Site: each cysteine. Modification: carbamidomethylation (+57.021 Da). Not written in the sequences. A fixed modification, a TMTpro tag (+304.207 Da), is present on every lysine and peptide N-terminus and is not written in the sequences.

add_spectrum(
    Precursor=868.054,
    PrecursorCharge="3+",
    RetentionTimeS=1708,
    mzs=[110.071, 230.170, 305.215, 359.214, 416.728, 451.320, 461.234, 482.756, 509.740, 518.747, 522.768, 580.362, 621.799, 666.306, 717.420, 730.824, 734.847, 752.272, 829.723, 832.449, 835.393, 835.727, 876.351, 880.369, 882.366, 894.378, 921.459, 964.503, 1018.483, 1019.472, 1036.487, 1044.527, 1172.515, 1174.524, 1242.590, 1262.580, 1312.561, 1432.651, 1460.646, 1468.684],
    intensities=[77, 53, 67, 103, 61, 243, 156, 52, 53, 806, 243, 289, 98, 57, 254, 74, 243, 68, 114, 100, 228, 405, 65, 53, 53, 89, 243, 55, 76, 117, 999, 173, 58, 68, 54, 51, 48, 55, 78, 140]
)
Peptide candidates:
- RESEDDPES[+79.9663]EPDDHEK	high
PTMs: phosphorylation on S9
Elemental formula: C91[13C]14H163N24[15N]4O46P
Intensity explained: 86%
From protein: Intron Large complex component GCFC2 (GCFC2, P16383)
Organism: Homo sapiens
Neutral mass: 2601.140 Da
Residues the ladder does not order: R1-D5, P7-E8, S9-E10, P11-D12
Ions assigned: immonium H at 110.071 | cleaved tag at 305.215 | y3++ at 359.214 | y4++ at 416.728 | y1 at 451.320 | b5++ at 461.234 | b6-H2O++ at 509.740 | b6++ at 518.747 | y6++ at 522.768 | y2 at 580.362 | y8-H3PO4++ at 621.799 | b9-H3PO4++ at 666.306 | y3 at 717.420 | b10-H3PO4++ at 730.824 | y10-H3PO4++ at 734.847 | y4 at 832.449 | p-H3PO4+++ at 835.393 | p-H3PO4+++ isotope at 835.727 | b13-H3PO4++ at 894.378 | b5 at 921.459 | b6-H2O at 1018.483 | b6 at 1036.487 | y6 at 1044.527 | y8-H3PO4 at 1242.590 | b8 at 1262.580 | b10-H3PO4 at 1460.646 | y10-H3PO4 at 1468.684

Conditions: Species: Homo sapiens. Conditions of this sample: strain: HEC-50B; material: cells; time: 12 days culture; extract: phosphopeptides (Fe-NTA enrichment); mixed conditions: wild type and MAPK14 knockout, 2D monolayer and 3D spheroid; fraction: 2. Digestion protease: trypsin. Instrument and fragmentation method: Orbitrap Exploris 480, HCD.